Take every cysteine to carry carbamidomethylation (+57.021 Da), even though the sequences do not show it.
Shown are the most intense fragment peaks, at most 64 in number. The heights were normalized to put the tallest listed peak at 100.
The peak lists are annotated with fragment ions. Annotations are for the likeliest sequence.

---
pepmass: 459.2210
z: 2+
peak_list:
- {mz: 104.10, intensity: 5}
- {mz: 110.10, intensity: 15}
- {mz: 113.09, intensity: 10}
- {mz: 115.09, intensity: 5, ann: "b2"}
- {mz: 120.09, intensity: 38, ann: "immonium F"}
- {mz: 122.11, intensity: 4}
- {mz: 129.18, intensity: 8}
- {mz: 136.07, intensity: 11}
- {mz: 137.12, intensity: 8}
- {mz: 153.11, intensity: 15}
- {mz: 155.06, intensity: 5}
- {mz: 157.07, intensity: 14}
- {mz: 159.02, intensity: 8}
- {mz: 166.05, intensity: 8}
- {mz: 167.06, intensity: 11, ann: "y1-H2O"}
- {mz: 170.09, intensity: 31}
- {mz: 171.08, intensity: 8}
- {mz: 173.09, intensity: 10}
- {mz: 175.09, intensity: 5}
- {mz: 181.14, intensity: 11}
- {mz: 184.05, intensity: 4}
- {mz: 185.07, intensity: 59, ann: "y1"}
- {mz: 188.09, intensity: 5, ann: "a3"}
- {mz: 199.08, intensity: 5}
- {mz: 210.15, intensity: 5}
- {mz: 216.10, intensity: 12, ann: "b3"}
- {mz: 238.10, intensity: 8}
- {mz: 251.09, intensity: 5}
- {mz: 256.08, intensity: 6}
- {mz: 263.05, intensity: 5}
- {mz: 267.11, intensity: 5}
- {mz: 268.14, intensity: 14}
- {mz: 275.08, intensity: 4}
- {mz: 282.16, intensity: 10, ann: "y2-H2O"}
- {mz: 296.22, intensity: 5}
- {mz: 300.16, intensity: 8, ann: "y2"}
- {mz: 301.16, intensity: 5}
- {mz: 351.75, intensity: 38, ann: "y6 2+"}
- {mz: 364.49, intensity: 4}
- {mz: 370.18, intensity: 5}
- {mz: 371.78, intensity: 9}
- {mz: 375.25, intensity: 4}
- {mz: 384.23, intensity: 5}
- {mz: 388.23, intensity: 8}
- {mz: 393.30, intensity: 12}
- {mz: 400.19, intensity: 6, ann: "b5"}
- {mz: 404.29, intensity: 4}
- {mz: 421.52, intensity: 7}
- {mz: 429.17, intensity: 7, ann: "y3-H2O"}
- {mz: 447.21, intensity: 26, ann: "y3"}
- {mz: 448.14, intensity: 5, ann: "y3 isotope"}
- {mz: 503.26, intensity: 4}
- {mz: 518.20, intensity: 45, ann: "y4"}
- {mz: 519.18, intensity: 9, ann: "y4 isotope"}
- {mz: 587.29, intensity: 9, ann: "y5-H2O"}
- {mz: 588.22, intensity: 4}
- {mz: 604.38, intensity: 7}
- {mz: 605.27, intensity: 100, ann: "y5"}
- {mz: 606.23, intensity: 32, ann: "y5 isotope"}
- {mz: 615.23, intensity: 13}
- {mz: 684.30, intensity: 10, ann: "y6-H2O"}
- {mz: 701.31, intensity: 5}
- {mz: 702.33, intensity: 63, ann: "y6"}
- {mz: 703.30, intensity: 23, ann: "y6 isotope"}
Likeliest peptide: GGTPSAFDR(+10.01)
Certainty: 99%
Not ruled out: none
Modifications: a heavy SILAC label on R9
Calculated monoisotopic mass: 916.4278 Da
Precursor mass error: -0.4 ppm
Backbone bonds with an ion: 7 of 8

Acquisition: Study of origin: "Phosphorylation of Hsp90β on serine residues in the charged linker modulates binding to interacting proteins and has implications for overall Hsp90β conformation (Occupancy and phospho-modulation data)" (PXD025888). Origin (species): Homo sapiens. The instrument was Orbitrap Fusion. MS2 resolution: low (0.5 m/z tolerance).